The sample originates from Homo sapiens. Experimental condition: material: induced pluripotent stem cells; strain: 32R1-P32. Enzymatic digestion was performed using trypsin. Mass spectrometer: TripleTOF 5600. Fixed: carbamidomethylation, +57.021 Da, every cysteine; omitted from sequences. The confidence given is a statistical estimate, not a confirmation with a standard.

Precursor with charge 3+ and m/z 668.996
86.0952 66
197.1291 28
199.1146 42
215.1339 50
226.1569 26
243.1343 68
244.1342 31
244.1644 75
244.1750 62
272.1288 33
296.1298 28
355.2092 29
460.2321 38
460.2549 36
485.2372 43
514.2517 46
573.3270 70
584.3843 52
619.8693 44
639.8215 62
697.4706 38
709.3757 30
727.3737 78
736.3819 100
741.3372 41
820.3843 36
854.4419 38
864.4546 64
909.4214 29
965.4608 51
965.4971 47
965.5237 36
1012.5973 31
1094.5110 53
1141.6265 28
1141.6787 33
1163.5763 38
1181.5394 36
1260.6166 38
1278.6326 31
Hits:
1. IEVGDVNPSETQYISEPK [0.99]
PTMs: none; Molecular formula: C87H137N21O33; Monoisotopic mass: 2003.9688 Da; Matched intensity: 47%; Backbone bonds with an ion: 9 of 17; Protein's organism: Homo sapiens
Annotated peaks: 736.38 -> y6 | 727.37 -> b7 | 244.16 -> y2 | 573.33 -> y5 | 243.13 -> b2 | 86.10 -> imm(L/I) | 864.45 -> y7 | 639.82 -> y11++ | 965.50 -> y8 | 514.25 -> b5 | 460.23 -> y4 | 1260.62 -> y11-H2O | 1163.58 -> y10-H2O | 1278.63 -> y11 | 226.16 -> y2-H2O